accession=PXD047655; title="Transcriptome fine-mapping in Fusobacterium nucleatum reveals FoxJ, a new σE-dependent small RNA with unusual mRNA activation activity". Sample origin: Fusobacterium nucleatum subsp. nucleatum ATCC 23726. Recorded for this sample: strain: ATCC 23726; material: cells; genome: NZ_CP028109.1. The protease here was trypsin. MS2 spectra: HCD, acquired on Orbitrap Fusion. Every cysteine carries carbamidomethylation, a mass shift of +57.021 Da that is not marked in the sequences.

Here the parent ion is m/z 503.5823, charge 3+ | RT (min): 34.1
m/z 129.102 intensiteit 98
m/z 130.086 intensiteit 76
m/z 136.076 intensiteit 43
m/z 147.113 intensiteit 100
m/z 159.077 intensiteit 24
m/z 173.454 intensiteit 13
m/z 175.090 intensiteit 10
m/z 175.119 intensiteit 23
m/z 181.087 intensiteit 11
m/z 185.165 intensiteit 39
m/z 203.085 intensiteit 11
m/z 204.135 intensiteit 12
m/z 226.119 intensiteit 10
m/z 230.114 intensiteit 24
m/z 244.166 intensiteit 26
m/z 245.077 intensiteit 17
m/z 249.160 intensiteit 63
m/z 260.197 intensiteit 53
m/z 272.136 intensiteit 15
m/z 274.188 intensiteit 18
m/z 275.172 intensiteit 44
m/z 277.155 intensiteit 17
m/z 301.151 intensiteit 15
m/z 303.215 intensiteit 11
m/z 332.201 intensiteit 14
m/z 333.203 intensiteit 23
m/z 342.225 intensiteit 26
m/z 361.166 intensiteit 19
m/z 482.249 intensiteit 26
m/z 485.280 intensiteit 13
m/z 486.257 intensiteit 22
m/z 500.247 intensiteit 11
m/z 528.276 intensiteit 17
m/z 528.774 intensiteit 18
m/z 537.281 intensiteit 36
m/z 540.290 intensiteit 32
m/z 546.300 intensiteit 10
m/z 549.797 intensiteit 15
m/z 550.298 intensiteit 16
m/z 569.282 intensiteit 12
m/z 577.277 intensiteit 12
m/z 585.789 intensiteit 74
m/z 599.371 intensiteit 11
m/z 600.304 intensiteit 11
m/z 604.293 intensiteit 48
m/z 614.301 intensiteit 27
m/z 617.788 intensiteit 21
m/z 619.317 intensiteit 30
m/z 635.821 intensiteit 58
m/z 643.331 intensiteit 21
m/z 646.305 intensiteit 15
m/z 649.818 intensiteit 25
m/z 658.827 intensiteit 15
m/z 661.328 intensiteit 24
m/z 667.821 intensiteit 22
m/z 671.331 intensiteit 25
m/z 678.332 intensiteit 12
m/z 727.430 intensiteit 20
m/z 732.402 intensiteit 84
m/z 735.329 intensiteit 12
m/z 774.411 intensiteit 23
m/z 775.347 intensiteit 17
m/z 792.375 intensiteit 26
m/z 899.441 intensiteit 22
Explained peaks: 129.102 = y1-H2O, 130.086 = y1-NH3, 147.113 = y1, 181.087 = b3++, 275.172 = y3, 361.166 = b3, 482.249 = precursor-CH4SO+++, 500.247 = int IDRN[+0.9840], 540.290 = b6-CH4SO, 546.300 = y5, 604.293 = b6, 617.788 = b11++, 646.305 = b12++, 661.328 = y6, 667.821 = y13-H2O++, 671.331 = b7-CH4SO, 735.329 = b7, 774.411 = y7, 899.441 = b9-CH4SO
Sequences that fit: {"RGM[+15.9949]VSGMIDRN[+0.9840]GAK": 0.99}
Modified residues: oxidation on M3 and deamidation on N11
Calculated monoisotopic mass: 1507.7235 Da
Error: +1.0 ppm
Explained intensity: 37%
Bonds covered: 8 of 13
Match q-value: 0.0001
Protein's organism: Fusobacterium nucleatum
Observed mass: 1507.725 Da
Residues the ladder does not order: R1-M3, V4-G6, R10-N11